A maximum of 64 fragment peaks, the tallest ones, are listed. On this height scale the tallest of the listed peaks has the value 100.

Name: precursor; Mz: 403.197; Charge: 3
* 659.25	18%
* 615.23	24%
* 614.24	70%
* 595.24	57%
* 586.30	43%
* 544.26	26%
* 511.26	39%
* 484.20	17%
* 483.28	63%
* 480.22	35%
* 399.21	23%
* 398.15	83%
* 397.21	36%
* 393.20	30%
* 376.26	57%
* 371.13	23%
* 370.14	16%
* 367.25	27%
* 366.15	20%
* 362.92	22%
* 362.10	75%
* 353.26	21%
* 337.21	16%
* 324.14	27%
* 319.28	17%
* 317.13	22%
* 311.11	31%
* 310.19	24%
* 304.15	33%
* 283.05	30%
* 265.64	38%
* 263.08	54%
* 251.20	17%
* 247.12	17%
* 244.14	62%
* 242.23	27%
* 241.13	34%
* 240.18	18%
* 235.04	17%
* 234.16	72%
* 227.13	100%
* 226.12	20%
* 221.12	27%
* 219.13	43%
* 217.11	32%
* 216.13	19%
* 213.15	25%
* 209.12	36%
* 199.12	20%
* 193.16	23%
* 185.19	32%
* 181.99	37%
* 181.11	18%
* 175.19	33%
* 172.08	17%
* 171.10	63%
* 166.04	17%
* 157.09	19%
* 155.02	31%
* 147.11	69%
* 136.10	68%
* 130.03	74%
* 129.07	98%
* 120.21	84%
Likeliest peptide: SRPGLCHM[+15.9949]YK - very high, 99%
Formula: C51H82N16O14S2; Calculated monoisotopic mass: 1206.5638 Da; Matched intensity: 35%; Observed mass: 1206.569 Da; Residues the ladder does not order: S1-R2
Peak labels:
* 659.25	18% ?
* 615.23	24% b6 13C
* 614.24	70% b6
* 595.24	57% ?
* 586.30	43% ?
* 544.26	26% ?
* 511.26	39% b5
* 484.20	17% ?
* 483.28	63% ?
* 480.22	35% ?
* 399.21	23% b4 13C
* 398.15	83% b4
* 397.21	36% parent-H2O^3
* 393.20	30% ?
* 376.26	57% b7^2
* 371.13	23% ?
* 370.14	16% a4
* 367.25	27% b7-H2O^2
* 366.15	20% ?
* 362.92	22% ?
* 362.10	75% ?
* 353.26	21% ?
* 337.21	16% ?
* 324.14	27% b3-NH3
* 319.28	17% ?
* 317.13	22% ?
* 311.11	31% ?
* 310.19	24% y2
* 304.15	33% ?
* 283.05	30% ?
* 265.64	38% ?
* 263.08	54% ?
* 251.20	17% ?
* 247.12	17% b5-H2O^2
* 244.14	62% b2
* 242.23	27% ?
* 241.13	34% ?
* 240.18	18% ?
* 235.04	17% ?
* 234.16	72% ?
* 227.13	100% ?
* 226.12	20% b2-H2O
* 221.12	27% ?
* 219.13	43% ?
* 217.11	32% ?
* 216.13	19% a2
* 213.15	25% ?
* 209.12	36% ?
* 199.12	20% ?
* 193.16	23% ?
* 185.19	32% ?
* 181.99	37% ?
* 181.11	18% ?
* 175.19	33% ?
* 172.08	17% ?
* 171.10	63% b3^2
* 166.04	17% ?
* 157.09	19% ?
* 155.02	31% ?
* 147.11	69% y1
* 136.10	68% imm(Y)
* 130.03	74% ?
* 129.07	98% y1-H2O
* 120.21	84% ?

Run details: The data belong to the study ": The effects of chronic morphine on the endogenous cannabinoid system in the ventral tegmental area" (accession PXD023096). Source organism: Rattus norvegicus. Experimental condition: strain: Sprague Dawley; material: ventral tegmental area tissue; extract: RIPA lysate, SDS-PAGE in-gel trypsin digest. Source instrument: Orbitrap Fusion Lumos. Fragment m/z values are accurate only to about 0.5.